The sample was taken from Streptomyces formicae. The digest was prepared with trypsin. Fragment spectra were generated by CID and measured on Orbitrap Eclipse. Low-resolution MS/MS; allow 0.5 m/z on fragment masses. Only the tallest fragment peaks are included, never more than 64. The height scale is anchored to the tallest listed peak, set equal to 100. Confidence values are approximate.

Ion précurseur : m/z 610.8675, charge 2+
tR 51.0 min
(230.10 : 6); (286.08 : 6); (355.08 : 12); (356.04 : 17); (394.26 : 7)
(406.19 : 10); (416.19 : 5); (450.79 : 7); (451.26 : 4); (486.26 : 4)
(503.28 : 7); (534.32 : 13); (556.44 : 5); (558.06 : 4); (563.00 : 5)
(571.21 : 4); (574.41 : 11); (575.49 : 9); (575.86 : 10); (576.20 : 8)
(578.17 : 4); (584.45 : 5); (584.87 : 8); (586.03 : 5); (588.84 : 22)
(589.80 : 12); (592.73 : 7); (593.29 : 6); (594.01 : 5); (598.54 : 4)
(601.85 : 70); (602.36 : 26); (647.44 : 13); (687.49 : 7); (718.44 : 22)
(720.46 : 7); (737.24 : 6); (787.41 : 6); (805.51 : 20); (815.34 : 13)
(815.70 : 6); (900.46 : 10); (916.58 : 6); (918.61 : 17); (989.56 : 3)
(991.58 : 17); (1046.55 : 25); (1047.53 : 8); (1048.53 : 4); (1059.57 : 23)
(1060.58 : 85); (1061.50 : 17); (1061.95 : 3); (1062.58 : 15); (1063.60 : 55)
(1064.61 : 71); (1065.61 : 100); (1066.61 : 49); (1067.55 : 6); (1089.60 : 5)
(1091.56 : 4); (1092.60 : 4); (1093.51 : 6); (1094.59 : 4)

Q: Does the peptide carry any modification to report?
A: Yes, the peptide carries a TMTpro tag on the N-terminus.

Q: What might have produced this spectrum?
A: [TMTpro]-TQIASLQR
Chance of being right: 0.99

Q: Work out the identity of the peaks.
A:
ion	m/z
prec-H2O²⁺	601.85
b7	1046.55
b4	718.44
b5	805.51
b6	918.61
b3	647.44
b2	534.32
y7	815.34
y5	574.41
b6-H2O	900.46
b1	406.19
b7+i	1047.53
y6	687.49
y4	503.28
y2-NH3	286.08
b5-H2O	787.41
y3	416.19
y5-H2O	556.44
y4-NH3	486.26